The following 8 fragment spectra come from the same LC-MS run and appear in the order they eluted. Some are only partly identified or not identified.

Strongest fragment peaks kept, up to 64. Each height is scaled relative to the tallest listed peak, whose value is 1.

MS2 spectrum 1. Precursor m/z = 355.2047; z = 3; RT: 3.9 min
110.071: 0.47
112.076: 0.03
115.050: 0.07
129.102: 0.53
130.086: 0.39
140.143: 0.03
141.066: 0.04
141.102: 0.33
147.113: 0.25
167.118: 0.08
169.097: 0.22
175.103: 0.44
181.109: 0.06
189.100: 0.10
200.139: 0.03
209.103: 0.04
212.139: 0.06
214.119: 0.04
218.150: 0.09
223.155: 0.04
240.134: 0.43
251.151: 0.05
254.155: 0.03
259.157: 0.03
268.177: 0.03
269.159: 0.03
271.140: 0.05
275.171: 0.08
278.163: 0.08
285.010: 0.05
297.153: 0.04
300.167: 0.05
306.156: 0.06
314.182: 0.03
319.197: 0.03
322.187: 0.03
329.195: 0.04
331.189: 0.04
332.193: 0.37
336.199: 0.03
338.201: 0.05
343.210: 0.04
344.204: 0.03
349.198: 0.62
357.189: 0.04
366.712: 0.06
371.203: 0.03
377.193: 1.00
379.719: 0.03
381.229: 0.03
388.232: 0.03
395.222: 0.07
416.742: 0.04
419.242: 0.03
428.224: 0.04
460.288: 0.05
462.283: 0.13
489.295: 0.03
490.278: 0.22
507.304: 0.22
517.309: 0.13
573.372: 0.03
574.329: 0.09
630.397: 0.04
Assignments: 147.113 y1 +K | 332.193 y3 +AN | 574.329 y4 +K[+114.0429] | 344.204 y5++ +L | 490.278 b4 | 366.712 b5++ +K[+114.0429] | 129.102 y1-H2O | 130.086 y1-NH3 | 314.182 y3-H2O | 212.139 b2-CH4SO | 349.198 precursor-H2O+++ | 428.224 internal K[+114.0429]AN
Plausible peptides:
1. KM[+15.9949]TLK[+114.0429]ANK: 0.30

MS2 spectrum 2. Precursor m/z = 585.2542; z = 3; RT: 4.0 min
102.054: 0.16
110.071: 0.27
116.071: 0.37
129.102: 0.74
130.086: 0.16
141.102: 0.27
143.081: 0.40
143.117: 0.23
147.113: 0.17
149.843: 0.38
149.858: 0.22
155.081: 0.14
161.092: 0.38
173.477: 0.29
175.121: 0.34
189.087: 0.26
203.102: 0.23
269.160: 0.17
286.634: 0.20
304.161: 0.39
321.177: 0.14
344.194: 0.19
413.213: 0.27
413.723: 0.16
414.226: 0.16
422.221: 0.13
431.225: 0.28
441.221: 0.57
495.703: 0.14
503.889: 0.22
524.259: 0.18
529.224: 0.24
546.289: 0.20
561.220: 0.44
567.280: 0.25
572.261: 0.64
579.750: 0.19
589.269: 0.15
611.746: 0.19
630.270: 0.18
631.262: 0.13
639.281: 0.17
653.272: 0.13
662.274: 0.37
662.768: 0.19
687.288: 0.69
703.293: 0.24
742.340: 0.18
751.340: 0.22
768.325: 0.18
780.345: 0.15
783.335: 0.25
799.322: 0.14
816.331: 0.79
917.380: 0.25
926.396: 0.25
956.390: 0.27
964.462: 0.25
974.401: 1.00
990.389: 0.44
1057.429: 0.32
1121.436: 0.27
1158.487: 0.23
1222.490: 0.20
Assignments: 175.121 y1 +R | 304.161 y2 +E | 441.221 y3 +H | 572.261 y4 +M | 286.634 y4++ | 687.288 y5 +D | 816.331 y6 +E | 917.380 y7 +T | 974.401 y8 +G | 1121.436 y9 +M[+15.9949] | 561.220 y9++ | 1222.490 y10 +T | 611.746 y10++ | 662.274 y11++ +T | 783.335 y12++ +K[+114.0429] | 189.087 b2 +ST | 431.225 b3 +K[+114.0429] | 956.390 y8-H2O | 529.224 y9-CH4SO++ | 1158.487 y10-CH4SO | 579.750 y10-CH4SO++ | 630.270 y11-CH4SO++ | 751.340 y12-CH4SO++ | 413.213 b3-H2O | 161.092 a2 | 203.102 internal TT | 344.194 internal TK[+114.0429] | 546.289 internal TK[+114.0429]TT | 102.054 immonium E | 110.071 immonium H
Plausible peptides:
1. STK[+114.0429]TTM[+15.9949]GTEDMHER: 0.99

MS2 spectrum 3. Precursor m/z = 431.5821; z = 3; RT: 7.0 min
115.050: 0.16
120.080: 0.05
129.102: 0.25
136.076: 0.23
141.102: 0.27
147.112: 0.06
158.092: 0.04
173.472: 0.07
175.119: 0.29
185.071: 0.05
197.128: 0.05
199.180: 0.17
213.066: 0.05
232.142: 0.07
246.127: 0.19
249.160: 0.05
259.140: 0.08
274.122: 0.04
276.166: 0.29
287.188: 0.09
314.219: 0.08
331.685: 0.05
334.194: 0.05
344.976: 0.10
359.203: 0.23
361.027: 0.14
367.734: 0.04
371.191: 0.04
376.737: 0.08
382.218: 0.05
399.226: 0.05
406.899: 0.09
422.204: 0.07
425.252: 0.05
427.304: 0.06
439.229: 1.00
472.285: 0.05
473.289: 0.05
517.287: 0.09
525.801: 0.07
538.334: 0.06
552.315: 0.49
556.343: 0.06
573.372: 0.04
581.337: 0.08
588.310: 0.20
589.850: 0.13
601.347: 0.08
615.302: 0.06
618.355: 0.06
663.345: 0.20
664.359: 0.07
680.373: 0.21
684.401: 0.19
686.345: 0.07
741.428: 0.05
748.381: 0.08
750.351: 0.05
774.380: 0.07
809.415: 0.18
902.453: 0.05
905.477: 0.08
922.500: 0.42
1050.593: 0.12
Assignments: 175.119 y1 +R | 276.166 y2 +T | 439.229 y3 +Y | 552.315 y4 +L | 680.373 y5 +Q | 809.415 y6 +E | 922.500 y7 +L | 741.428 b5 | 158.092 y1-NH3 | 259.140 y2-NH3 | 422.204 y3-NH3 | 663.345 y5-NH3 | 331.685 y5-H2O++ | 905.477 y7-NH3 | 371.191 internal LEQ | 136.076 immonium Y
Plausible peptides:
1. KK[+114.0429]LEQLYTR: 0.55
2. K[+114.0429]KLEQLYTR: 0.45
Localization is not certain.

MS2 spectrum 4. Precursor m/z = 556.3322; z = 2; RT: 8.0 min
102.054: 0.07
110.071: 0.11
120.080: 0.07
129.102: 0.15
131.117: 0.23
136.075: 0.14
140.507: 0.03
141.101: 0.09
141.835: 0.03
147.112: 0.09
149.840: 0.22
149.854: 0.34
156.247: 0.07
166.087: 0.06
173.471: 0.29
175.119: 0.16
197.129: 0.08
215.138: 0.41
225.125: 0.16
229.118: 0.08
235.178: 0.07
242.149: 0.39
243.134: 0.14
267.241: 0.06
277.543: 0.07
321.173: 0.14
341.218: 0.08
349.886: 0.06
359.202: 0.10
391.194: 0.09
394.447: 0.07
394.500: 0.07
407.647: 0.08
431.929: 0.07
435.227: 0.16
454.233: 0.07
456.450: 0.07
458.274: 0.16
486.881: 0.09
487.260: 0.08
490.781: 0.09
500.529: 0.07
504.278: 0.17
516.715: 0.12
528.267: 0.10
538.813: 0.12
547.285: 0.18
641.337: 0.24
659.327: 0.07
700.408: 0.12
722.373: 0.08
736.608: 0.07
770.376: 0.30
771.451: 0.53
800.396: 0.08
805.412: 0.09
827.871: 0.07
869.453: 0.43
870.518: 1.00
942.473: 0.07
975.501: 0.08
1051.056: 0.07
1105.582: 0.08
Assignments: 175.119 y1 +R | 359.202 y3 +SP | 458.274 y4 +V | 700.408 y5 +K[+114.0429] | 771.451 y6 +A | 870.518 y7 +V | 242.149 b2 +LQ | 341.218 b3 +V | 490.781 y8-H2O++ | 225.125 b2-NH3
Plausible peptides:
1. LQVAK[+114.0429]VSPR: 0.99

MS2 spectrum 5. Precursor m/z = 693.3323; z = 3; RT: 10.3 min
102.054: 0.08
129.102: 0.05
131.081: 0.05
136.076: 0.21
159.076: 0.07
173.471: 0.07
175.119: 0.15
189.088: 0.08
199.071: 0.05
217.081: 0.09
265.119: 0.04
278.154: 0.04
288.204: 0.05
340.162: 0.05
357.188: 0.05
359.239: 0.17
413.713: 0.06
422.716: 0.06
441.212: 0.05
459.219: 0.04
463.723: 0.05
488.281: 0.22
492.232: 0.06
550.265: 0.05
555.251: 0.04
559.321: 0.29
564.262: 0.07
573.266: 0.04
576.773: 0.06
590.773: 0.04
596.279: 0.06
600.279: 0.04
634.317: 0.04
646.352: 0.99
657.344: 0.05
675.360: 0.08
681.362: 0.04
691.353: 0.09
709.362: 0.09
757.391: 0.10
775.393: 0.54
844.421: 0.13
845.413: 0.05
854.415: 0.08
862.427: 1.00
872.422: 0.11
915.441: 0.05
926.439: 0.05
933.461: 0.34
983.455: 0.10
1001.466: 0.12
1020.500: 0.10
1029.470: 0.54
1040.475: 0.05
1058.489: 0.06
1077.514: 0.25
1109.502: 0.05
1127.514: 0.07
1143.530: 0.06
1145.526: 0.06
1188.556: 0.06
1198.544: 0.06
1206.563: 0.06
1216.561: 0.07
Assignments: 175.119 y1 +R | 288.204 y2 +L | 359.239 y3 +A | 488.281 y4 +E | 559.321 y5 +A | 646.352 y6 +S | 775.393 y7 +E | 862.427 y8 +S | 933.461 y9 +A | 1020.500 y10 +S | 1077.514 y11 +G | 1206.563 y12 +E | 217.081 b2 +ES | 459.219 b3 +K[+114.0429] | 596.279 b4 +H | 709.362 b5 +L | 872.422 b6 +Y | 1001.466 b7 +E | 1058.489 b8 +G | 1145.526 b9 +S | 573.266 b9++ | 1216.561 b10 +A | 757.391 y7-H2O | 844.421 y8-H2O | 422.716 y8-H2O++ | 915.441 y9-H2O | 1188.556 y12-H2O | 199.071 b2-H2O | 441.212 b3-H2O | 691.353 b5-H2O | 854.415 b6-H2O | 983.455 b7-H2O | 492.232 b7-H2O++ | 1040.475 b8-H2O | 1127.514 b9-H2O | 564.262 b9-H2O++ | 1198.544 b10-H2O | 102.054 a1 | 189.088 a2 | 681.362 a5 | 131.081 internal SA-CO | 159.076 internal SA | 136.076 immonium Y
Plausible peptides:
1. ESK[+114.0429]HLYEGSASESAEALR: 0.99

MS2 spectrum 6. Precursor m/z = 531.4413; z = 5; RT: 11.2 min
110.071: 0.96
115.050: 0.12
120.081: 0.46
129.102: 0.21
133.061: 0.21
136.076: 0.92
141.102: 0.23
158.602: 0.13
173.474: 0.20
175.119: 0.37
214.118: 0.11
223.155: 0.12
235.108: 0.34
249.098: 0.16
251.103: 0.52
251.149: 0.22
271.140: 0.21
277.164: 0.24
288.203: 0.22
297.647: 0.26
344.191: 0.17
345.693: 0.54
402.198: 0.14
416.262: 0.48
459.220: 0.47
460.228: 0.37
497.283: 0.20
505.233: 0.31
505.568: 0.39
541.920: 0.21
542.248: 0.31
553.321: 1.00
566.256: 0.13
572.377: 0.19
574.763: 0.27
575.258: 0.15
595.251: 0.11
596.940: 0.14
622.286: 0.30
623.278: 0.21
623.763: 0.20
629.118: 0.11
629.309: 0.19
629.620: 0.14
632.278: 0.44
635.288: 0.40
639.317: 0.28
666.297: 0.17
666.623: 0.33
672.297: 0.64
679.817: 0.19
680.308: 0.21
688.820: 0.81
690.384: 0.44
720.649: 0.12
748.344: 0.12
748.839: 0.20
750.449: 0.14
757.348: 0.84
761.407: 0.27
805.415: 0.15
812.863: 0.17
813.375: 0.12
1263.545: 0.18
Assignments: 175.119 y1 +R | 288.203 y2 +L | 416.262 y3 +Q | 553.321 y4 +H | 277.164 y4++ | 690.384 y5 +H | 345.693 y5++ | 805.415 y6 +D | 460.228 y7++ +N | 574.763 y9++ +ND | 1263.545 y10 +D | 632.278 y10++ | 688.820 y11++ +L | 757.348 y12++ +H | 505.233 y12+++ | 596.940 y14+++ +FQ | 635.288 y15+++ +D | 344.191 b2 +TK[+114.0429] | 459.220 b3 +D | 622.286 b4 +Y | 566.256 y9-NH3++ | 623.278 y10-H2O++ | 623.763 y10-NH3++ | 679.817 y11-H2O++ | 680.308 y11-NH3++ | 748.344 y12-H2O++ | 748.839 y12-NH3++ | 812.863 y13-NH3++ | 223.155 internal HL-CO | 251.149 internal HL | 110.071 immonium H | 120.081 immonium F | 136.076 immonium Y | 505.568 y12+++ M+1
Plausible peptides:
1. TK[+114.0429]DYQDFQHLDNDNDHHQLR: 0.99

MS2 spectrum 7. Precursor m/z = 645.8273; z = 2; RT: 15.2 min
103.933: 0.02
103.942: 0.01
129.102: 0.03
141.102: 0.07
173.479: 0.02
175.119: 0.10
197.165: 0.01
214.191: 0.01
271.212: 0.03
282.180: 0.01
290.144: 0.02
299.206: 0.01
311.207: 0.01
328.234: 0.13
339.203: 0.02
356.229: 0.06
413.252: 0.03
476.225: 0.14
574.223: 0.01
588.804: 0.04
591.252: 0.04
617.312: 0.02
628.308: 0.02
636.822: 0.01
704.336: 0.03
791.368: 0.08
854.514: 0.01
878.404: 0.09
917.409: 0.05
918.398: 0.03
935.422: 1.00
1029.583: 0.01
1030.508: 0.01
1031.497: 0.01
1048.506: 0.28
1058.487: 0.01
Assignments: 175.119 y1 +R | 290.144 y2 +D | 476.225 y3 +W | 591.252 y4 +D | 704.336 y5 +L | 791.368 y6 +S | 878.404 y7 +S | 935.422 y8 +G | 1048.506 y9 +L | 356.229 b2 +K[+114.0429]L | 413.252 b3 +G | 574.223 y4-NH3 | 917.409 y8-H2O | 918.398 y8-NH3 | 339.203 b2-NH3 | 328.234 a2 | 636.822 precursor-H2O++
Plausible peptides:
1. K[+114.0429]LGSSLDWDR: 0.99

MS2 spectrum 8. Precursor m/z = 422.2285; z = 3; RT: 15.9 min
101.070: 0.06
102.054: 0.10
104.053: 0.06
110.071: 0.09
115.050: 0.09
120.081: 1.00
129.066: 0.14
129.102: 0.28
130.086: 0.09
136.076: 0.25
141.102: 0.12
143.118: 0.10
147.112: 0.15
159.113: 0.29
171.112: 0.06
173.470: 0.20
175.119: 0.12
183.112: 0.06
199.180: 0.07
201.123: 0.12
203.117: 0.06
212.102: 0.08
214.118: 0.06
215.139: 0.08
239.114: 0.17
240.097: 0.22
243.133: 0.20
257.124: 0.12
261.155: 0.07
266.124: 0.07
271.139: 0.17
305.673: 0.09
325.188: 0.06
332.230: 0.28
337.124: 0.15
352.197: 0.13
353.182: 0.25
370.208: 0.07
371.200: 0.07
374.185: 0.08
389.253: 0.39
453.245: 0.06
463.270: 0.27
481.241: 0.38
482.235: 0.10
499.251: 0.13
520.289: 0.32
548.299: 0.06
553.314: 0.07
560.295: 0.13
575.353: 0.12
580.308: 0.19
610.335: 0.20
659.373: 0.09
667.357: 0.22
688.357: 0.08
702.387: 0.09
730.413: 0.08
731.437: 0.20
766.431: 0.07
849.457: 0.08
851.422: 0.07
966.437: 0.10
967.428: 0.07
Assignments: 147.112 y1 +K | 389.253 y2 +K[+114.0429] | 520.289 y3 +M | 667.357 y4 +F | 766.431 y5 +V | 257.124 b2 +QQ | 370.208 b3 +L | 499.251 b4 +E | 129.102 y1-H2O | 130.086 y1-NH3 | 560.295 y8-NH3++ | 239.114 b2-H2O | 240.097 b2-NH3 | 352.197 b3-H2O | 353.182 b3-NH3 | 481.241 b4-H2O | 580.308 b5-H2O | 101.070 a1 | 215.139 internal LE-CO | 243.133 internal LE | 374.185 internal MK[+114.0429] | 102.054 immonium E | 104.053 immonium M | 120.081 immonium F
Plausible peptides:
1. QQLEVFMK[+114.0429]K: 0.99

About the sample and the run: Taxon: Mus musculus. Recorded for this sample: material: liver tissue; health: hepatocellular carcinoma. The peptides result from digestion with trypsin. How were the spectra acquired? On Orbitrap Fusion, using HCD.